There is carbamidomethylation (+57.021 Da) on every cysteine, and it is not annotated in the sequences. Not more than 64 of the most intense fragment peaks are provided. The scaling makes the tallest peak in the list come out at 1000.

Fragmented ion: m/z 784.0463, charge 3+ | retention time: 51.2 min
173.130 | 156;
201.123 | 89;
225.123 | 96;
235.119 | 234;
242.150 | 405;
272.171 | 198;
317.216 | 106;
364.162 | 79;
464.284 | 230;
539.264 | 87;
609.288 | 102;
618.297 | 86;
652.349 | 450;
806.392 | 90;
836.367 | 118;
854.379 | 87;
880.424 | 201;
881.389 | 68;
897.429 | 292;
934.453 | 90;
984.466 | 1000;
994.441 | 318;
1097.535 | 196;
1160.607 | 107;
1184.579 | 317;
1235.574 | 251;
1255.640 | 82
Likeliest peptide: LQPHEFQGGTASISNMGMFGIK
How sure: 90%
Chemical formula: C103H160N28O31S2
Bonds covered: 10 of 21
Precursor neutral mass: 2349.117 Da
Residues whose order the peaks leave open: L1-Q2, P3-Q7, G8-T10, N15-M16, G17-M18, G20-K22
Matched peaks:
173.130 → internal SI-CO
201.123 → internal SI
225.123 → b2-NH3
235.119 → internal PH
242.150 → b2
317.216 → y3
364.162 → internal PHE
464.284 → y4
539.264 → b10-H2O++
618.297 → b12-H2O++
652.349 → y6
880.424 → b7
897.429 → y8
984.466 → y9
1097.535 → y10
1184.579 → y11
1235.574 → b12-H2O
1255.640 → y12

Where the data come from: The protease here was trypsin. Which instrument? Q Exactive HF.